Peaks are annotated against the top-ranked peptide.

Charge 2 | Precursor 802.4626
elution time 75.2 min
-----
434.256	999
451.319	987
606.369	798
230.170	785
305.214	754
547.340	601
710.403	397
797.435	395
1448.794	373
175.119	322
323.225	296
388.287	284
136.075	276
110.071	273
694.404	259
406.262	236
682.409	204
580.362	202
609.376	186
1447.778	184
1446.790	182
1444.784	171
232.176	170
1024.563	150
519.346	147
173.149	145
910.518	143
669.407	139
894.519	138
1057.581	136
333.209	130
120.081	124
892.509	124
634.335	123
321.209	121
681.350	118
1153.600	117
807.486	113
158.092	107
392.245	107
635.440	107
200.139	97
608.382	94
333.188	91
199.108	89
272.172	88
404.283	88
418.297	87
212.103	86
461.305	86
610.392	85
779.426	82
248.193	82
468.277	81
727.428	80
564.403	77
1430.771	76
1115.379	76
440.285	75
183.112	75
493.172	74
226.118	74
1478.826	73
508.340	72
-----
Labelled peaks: Y immonium at 136.08 | tag ion at 305.21 | a1 at 406.26 | b1 at 434.26 | y1 at 451.32 | a2 at 519.35 | b2 at 547.34 | y2 at 580.36 | a3 at 682.41 | y3 at 694.40 | b3 at 710.40 | b4-H2O at 779.43 | b4 at 797.44 | y4 at 807.49 | b5-H2O at 892.51 | y5 at 894.52 | b5 at 910.52 | b6 at 1024.56 | y6 at 1057.58 | b7 at 1153.60
First choice: (tmtpro)-ELYSLNEK(tmtpro)
Confidence: 0.99
Other contenders: n/a
Monoisotopic mass: 1602.9114 Da; Explained intensity: 48%; Cleavages seen: 7 of 7; Neutral mass: 1602.911 Da

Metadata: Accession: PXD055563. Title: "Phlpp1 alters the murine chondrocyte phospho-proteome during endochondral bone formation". Species of origin: Mus musculus. Sample conditions: material: chondrocytes; extract: total protein (unenriched); fraction: 04. Proteolytic enzyme: trypsin. Acquisition was done on Orbitrap Fusion Lumos.